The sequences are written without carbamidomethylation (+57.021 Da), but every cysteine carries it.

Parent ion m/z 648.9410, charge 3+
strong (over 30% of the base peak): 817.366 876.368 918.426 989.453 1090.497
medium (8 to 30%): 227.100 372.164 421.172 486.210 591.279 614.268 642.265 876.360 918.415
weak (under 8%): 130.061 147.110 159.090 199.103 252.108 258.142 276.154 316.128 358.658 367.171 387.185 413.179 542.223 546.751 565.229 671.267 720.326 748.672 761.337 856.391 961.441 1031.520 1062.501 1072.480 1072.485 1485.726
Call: YAHNQFDITPEWEEK, carrying a calcium ion in place of two protons (+37.947 Da) at an undetermined site 0.90
Protein: Predicted small metal-binding protein (CPM_1093, A0A1N5USU2)
Protein's organism: Cuniculiplasma divulgatum
Neutral mass: 1943.801 Da
Peak labels: {"159.090": "immonium W", "258.142": "y2-H2O+", "276.154": "y2+", "372.164": "b3+", "387.185": "y3-H2O+", "413.179": "int. PEW", "486.210": "b4+", "542.223": "int. PEWE", "591.279": "y4+", "614.268": "b5+", "671.267": "int. PEWEE", "720.326": "y5+", "761.337": "b6+", "817.366": "y6+", "918.415": "y7+", "1031.520": "y8+"}

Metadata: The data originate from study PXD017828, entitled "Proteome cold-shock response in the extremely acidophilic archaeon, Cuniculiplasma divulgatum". Derived from Cuniculiplasma divulgatum. The digest was prepared with trypsin.